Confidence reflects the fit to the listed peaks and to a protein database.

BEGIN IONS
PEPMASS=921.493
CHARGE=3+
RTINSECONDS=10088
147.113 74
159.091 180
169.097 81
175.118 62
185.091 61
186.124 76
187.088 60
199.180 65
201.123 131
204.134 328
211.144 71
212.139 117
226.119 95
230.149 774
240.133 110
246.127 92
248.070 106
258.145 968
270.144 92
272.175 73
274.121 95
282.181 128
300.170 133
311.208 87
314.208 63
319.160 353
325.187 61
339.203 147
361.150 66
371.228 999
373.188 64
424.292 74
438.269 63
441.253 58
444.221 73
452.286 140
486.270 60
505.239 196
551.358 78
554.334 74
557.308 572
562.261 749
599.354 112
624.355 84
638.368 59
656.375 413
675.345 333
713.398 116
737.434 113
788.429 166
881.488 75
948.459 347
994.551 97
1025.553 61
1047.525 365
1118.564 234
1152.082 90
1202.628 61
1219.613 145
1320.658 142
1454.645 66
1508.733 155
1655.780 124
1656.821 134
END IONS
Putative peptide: (cam)-SLLWVGPALLFSTTTAVC(cam)LLGWDGK [0.75]
Peak identities: 147.113: y1; 159.091: immonium W; 169.097: internal PA; 186.124: y2-H2O; 204.134: y2; 226.119: internal GPA; 230.149: a2; 240.133: b2-H2O; 246.127: internal C(cam)L-CO; 258.145: b2; 272.175: internal LW-CO; 274.121: internal C(cam)L; 282.181: internal PAL; 300.170: internal LW; 319.160: y3; 325.187: internal VGPA; 339.203: internal GPAL; 371.228: b3; 373.188: internal VC(cam)L; 486.270: internal VC(cam)LL; 505.239: y4; 557.308: b4; 562.261: y5; 638.368: b5-H2O; 656.375: b5; 675.345: y6; 713.398: b6; 788.429: y7; 881.488: b8; 948.459: y8; 1047.525: y9; 1118.564: y10; 1219.613: y11; 1320.658: y12; 1508.733: y14

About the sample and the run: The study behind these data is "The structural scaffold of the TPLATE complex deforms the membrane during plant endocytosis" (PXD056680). The origin of the sample is Arabidopsis thaliana. The peptides come from proteins digested with trypsin.